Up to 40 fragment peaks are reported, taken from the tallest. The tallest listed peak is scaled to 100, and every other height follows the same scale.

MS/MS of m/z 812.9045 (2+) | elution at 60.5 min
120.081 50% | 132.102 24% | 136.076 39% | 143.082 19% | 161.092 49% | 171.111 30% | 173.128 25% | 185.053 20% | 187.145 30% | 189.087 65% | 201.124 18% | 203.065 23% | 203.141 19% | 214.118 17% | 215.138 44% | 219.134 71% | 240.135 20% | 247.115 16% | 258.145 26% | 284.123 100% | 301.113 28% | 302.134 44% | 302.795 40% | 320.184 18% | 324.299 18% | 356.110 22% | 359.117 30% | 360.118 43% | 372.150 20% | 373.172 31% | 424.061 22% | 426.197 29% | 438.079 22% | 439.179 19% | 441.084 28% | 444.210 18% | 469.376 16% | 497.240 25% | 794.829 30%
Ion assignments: 132.102 is y1+; 136.076 is Y immonium; 185.053 is b2-H2O+; 201.124 is y2-H2O+; 203.065 is b2+; 214.118 is internal AAA; 219.134 is y2+; 240.135 is internal SVA-H2O; 258.145 is internal SVA; 284.123 is b3-H2O+; 301.113 is internal GQD; 302.134 is b3+; 320.184 is y3+; 372.150 is internal AGQD; 373.172 is b4+; 426.197 is b5-H2O+; 444.210 is b5+; 497.240 is b6-H2O+
Sequences that fit: {"DSVAAAGQDYLTITSL": 0.90}
Mods: none | Molecular formula: C70H113N17O27 | Theoretical neutral mass: 1623.7992 Da | Backbone bonds with an ion: 7 of 15 | Residues the ladder does not order: D1-S2, A6-I13

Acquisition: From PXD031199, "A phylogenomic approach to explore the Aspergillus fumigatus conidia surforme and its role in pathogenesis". The protease here was trypsin. MS used: Q Exactive HF.